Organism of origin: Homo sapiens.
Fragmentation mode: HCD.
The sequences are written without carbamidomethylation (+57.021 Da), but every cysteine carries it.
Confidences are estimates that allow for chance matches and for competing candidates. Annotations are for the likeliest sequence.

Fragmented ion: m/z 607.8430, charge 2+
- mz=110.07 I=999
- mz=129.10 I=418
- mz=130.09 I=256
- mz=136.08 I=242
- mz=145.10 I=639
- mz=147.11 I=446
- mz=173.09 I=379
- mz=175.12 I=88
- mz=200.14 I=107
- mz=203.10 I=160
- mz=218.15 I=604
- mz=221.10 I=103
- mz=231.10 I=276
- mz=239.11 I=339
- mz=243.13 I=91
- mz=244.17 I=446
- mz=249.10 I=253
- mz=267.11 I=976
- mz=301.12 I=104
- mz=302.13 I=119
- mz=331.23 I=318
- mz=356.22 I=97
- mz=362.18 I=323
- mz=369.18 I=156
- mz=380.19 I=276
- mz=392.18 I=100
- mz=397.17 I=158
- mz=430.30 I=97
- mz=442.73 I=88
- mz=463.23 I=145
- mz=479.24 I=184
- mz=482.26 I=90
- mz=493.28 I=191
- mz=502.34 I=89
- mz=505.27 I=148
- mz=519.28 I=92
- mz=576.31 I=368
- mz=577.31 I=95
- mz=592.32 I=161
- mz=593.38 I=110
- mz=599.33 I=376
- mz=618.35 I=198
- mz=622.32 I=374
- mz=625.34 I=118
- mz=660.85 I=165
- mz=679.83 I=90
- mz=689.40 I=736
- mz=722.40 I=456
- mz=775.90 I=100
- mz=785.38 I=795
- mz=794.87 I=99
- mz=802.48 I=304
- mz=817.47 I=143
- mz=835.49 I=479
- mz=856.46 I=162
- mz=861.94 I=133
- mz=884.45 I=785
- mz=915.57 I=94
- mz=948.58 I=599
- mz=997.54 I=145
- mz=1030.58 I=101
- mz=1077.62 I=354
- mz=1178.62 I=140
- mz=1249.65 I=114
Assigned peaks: immonium H 110.07; y1-H2O 129.10; y1-NH3 130.09; immonium Y 136.08; y1 147.11; y2-H2O 200.14; y2 218.15; a2 239.11; EL internal 243.13; b2-H2O 249.10; b2 267.11; y3 331.23; ELI internal 356.22; b3-H2O 362.18; b3 380.19; EYV internal 392.18; y4 430.30; b7^2+ 442.73; b4 493.28; IEYV internal 505.27; LIEY internal 519.28; precursor-NH3^2+ 599.33; b5 622.32; b6 785.38; a7 856.46; b7 884.45; y8 948.58; b8 997.54; y9 1077.62
Proposed peptide: HELIEYVIAK
Reliability: 0.99
Precursor error: +0.6 ppm
Explained intensity: 58%
Bonds covered: 9 of 9
Protein: Probable imidazolonepropionase (AMDHD1, Q96NU7)
Species: Homo sapiens
Neutral mass: 1213.671 Da
Further peaks fit a co-eluting peptide: QGDLIIINSSR/2 at m/z 608.34, with y1 175.12; b3 301.12; y4 463.23; y5 576.31; y6 689.40; y7 802.48